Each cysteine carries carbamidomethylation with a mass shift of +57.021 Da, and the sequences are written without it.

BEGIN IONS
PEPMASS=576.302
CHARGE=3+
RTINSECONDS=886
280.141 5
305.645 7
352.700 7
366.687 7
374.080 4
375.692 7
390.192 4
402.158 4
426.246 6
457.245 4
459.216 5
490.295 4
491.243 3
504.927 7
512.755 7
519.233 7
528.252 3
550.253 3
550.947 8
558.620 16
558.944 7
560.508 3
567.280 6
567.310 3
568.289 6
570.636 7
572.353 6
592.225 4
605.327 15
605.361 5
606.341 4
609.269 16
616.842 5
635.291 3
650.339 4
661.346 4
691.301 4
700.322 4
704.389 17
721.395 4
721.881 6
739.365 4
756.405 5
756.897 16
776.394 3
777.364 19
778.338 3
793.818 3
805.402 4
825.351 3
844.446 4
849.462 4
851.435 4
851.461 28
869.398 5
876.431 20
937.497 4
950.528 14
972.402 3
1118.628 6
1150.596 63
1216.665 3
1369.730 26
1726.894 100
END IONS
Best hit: SQAAHNPAVFVDKNTK
Confidence: almost certain
Other contenders: none
PTMs: none | Formula: C75H119N23O24 | Calculated mass: 1725.8798 Da | Share of listed intensity explained: 50% | Bond coverage: 9 of 15 | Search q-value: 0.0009 | Protein's organism: Chlamydomonas reinhardtii | Residues the ladder does not order: S1-Q2, P7-A8, K13-K16
Peak annotations:
m/z 280.141: AAH internal
m/z 352.700: y6^2+
m/z 459.216: DKNT internal
m/z 490.295: y4
m/z 570.636: precursor-NH3^3+
m/z 605.327: y5
m/z 609.269: b6
m/z 616.842: y11^2+
m/z 704.389: y6
m/z 756.405: y14^2+
m/z 777.364: b8
m/z 851.461: y7
m/z 876.431: b9
m/z 950.528: y8
m/z 1118.628: y10
m/z 1369.730: y12
m/z 1726.894: precursor

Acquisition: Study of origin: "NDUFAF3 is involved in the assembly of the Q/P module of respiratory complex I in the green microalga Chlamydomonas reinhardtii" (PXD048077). The sample is from Chlamydomonas reinhardtii. Experimental condition: material: purified mitochondria; extract: immunoprecipitation eluate. The peptides come from proteins digested with trypsin. Spectra from Q Exactive.